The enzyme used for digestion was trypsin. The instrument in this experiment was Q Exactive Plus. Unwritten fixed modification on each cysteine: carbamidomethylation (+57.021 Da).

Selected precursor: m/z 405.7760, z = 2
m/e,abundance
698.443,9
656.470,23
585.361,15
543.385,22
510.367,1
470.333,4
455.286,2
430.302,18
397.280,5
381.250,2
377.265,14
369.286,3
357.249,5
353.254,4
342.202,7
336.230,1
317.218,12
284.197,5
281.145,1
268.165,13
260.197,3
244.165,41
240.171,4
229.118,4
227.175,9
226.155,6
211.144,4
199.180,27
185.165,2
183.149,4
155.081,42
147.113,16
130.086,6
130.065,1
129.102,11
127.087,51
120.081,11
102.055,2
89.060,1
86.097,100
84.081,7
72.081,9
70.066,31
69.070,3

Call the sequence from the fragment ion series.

A precursor at m/z 405.7760 with charge 2+ means a neutral mass of 809.537 Da.

y ladder, starting at 19.018 for water plus a proton, read from the C-terminus:
y1 147.113: +128.095 = K
y2 260.197: +113.084 = L/I
y3 317.218: +57.021 = G
y4 430.302: +113.084 = L/I
y5 543.385: +113.083 = L/I
y6 656.470: +113.085 = L/I
Step from the final y ion to the whole peptide (MH+): 154.07 = possibly G + P (order not shown)

b ions read from the N-terminal end; the starting point is a proton (1.007):
b2 155.081: +154.074 = possibly G + P (order not shown)
b3 268.165: +113.084 = L/I
b4 381.250: +113.085 = L/I

The steps fix (154.074 Da)LLLGLK, where a mass stands for residues that they leave open. L = Leu or Ile.

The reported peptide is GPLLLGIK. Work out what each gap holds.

154.074 Da is GP, whose residues add up to 154.074.
The whole peptide comes to 809.537 Da, against 809.537 measured.

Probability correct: 99%
Explained peaks:
mz,ion
70.066,imm. P
84.081,imm. K-NH3
86.097,imm. L/I
127.087,a2
129.102,y1-H2O
130.086,y1-NH3
147.113,y1
155.081,b2
183.149,internal PL-CO
211.144,internal PL
240.171,a3
260.197,y2
268.165,b3
284.197,internal LLG
317.218,y3
353.254,a4
377.265,y7^2+
381.250,b4
397.280,internal LLLG
430.302,y4
543.385,y5
656.470,y6
Probably co-isolated: ILDILPK, charge 2, m/z 406.27; its peaks: b2 227.175, y2 244.165, b3 342.202, y3 357.249, b4 455.286, y4 470.333, y5 585.361, y6 698.443